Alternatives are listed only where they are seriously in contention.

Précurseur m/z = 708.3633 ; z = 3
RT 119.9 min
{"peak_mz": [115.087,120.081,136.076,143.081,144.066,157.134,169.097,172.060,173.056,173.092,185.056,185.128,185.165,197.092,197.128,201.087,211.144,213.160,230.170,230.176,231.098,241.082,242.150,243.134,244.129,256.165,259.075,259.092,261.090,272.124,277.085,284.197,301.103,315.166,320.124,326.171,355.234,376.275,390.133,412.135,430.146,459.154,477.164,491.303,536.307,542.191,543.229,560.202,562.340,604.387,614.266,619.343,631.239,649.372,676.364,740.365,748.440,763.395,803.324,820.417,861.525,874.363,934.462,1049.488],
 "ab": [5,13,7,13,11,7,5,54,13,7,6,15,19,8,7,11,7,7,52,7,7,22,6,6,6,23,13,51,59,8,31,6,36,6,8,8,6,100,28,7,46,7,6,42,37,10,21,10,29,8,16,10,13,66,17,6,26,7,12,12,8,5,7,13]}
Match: [Acetyl]-AM[Oxidation]ESTATAAVAAELVSADK[TMT6plex] [near certain, 99%]
Molecular formula: C86[13C]4H152N21[15N]O34S | Monoisotopic mass: 2122.0667 Da | Precursor error: +0.7 ppm | Protein: Nuclear autoantigenic sperm protein (NASP, P49321) | Precursor neutral mass: 2122.068 Da
Peaks accounted for:
- 376.275: y1
- 491.303: y2
- 562.340: y3
- 649.372: y4
- 748.440: y5
- 861.525: y6
- 261.090: b2
- 390.133: b3
- 477.164: b4
- 197.092: b2-64
- 459.154: b4-18
- 560.202: b5-18
- 631.239: b6-18
- 803.324: b8-18
- 874.363: b9-18
- 242.150: internal-AAV
- 244.129: internal-ATA
- 272.124: internal-AAE
- 315.166: internal-ATAA
- 230.170: tag ion

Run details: Source species: Homo sapiens. Recorded for this sample: run type: fraction series; material: cells; fraction: 2. The digesting enzyme was trypsin. Fragmentation was carried out by HCD, with Q Exactive HF as the instrument.